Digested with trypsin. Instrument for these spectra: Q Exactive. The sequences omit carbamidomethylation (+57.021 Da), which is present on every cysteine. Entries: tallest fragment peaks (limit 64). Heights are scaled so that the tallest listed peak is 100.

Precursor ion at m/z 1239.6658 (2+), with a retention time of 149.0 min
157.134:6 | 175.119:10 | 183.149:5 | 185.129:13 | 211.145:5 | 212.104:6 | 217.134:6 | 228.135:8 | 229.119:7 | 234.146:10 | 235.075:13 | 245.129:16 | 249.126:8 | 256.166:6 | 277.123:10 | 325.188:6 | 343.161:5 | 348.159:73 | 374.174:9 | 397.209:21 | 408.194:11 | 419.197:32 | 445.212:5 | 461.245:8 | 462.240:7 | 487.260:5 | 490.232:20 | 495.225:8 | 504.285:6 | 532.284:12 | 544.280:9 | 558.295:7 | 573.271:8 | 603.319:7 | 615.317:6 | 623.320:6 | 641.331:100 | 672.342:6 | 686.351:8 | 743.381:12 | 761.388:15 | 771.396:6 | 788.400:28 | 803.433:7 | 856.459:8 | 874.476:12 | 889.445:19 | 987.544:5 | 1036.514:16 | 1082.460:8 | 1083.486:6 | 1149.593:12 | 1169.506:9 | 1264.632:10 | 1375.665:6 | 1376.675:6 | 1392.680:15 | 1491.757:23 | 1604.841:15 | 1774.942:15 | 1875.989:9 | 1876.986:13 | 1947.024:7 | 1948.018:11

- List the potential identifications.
  IAM(diox)LAATGLIVQDLFTFPFYSK (fairly high, 90%)

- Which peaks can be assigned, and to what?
  234.146	y2 +SK
397.209	y3 +Y
544.280	y4 +F
641.331	y5 +P
788.400	y6 +F
889.445	y7 +T
1036.514	y8 +F
1149.593	y9 +L
1264.632	y10 +D
1392.680	y11 +Q
1491.757	y12 +V
1604.841	y13 +I
1774.942	y15 +GL
1875.989	y16 +T
1947.024	y17 +A
185.129	b2 +IA
348.159	b3 +M(diox)
461.245	b4 +L
532.284	b5 +A
603.319	b6 +A
761.388	b8 +TG
874.476	b9 +L
987.544	b10 +I
623.320	y5-18
1375.665	y11-17
686.351	b7-18
743.381	b8-18
856.459	b9-18
157.134	a2
504.285	a5
217.134	internal-FP-28
228.135	internal-VQ
229.119	internal-DL
235.075	internal-AM(diox)
245.129	internal-FP
249.126	internal-FT
256.166	internal-LAA
277.123	internal-M(diox)L
343.161	internal-VQD
408.194	internal-PFY
419.197	internal-AM(diox)LA
495.225	internal-PFYS
1376.675	y11-17 isotope
1876.986	y16 isotope
1948.018	y17 isotope

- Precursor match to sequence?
  With a calculated m/z of 1239.6531, the error comes to +10.3 ppm.

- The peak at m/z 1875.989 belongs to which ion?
  m/z 1875.989: y16, the last 16 residues (TGLIVQDLFTFPFYSK), charge 1+.

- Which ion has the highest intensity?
  m/z 641.331 is labelled y5, which refers to the last 5 residues (PFYSK), charge 1+.